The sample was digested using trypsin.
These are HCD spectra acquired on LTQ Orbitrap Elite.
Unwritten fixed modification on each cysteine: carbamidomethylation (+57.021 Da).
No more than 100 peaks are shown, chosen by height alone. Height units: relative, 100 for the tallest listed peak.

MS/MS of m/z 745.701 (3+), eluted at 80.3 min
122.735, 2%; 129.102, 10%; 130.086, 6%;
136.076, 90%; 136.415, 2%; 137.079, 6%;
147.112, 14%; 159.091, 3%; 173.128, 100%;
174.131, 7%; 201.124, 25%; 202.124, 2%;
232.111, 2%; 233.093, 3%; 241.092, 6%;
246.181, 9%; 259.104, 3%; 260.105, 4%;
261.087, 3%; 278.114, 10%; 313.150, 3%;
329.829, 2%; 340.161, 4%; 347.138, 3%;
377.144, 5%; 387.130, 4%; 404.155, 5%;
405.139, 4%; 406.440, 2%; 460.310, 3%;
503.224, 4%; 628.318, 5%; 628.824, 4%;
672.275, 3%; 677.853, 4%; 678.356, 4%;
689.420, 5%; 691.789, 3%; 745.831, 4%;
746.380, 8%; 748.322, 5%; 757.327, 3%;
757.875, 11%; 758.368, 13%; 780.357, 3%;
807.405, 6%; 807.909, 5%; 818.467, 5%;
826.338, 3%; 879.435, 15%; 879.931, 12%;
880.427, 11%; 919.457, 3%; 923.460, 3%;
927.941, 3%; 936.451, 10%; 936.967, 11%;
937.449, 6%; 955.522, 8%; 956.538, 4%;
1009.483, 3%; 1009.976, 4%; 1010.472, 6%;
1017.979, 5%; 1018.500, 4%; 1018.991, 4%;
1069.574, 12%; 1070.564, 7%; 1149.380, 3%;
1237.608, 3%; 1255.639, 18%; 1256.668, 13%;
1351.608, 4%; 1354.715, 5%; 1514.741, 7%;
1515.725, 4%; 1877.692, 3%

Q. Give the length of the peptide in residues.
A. 19 residues.

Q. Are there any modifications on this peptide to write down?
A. No modifications to list.

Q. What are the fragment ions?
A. 147.112 [y1 +K]; 246.181 [y2 +V]; 460.310 [y4 +TL]; 689.420 [y6 +TQ]; 818.467 [y7 +E]; 955.522 [y8 +H]; 1069.574 [y9 +N]; 1255.639 [y10 +W]; 628.318 [y10^2+]; 1354.715 [y11 +V]; 677.853 [y11^2+]; 1514.741 [y12 +C]; 757.875 [y12^2+]; 807.405 [y13^2+ +V]; 879.435 [y15^2+ +GS]; 936.451 [y16^2+ +N]; 1017.979 [y17^2+ +Y]; 201.124 [b2 +SL]; 129.102 [y1-H2O]; 130.086 [y1-NH3]; 927.941 [y16-NH3^2+]; 1009.483 [y17-NH3^2+]; 173.128 [a2]; 232.111 [internal-VC-CO]; 241.092 [internal-NGS-H2O]; 259.104 [internal-NGS]; 260.105 [internal-VC]; 278.114 [internal-YN]; 347.138 [internal-SVC]; 136.076 [imm. Y]; 159.091 [imm. W]; 137.079 [imm. Y isotope]; 174.131 [a2 isotope]; 628.824 [y10^2+ isotope]; 678.356 [y11^2+ isotope]; 807.909 [y13^2+ isotope]; 879.931 [y15^2+ isotope]; 880.427 [y15^2+ 2nd isotope]

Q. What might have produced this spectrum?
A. SLYNGSVCVWNHETQTLVK, firm, 99%

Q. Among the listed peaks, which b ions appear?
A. b2.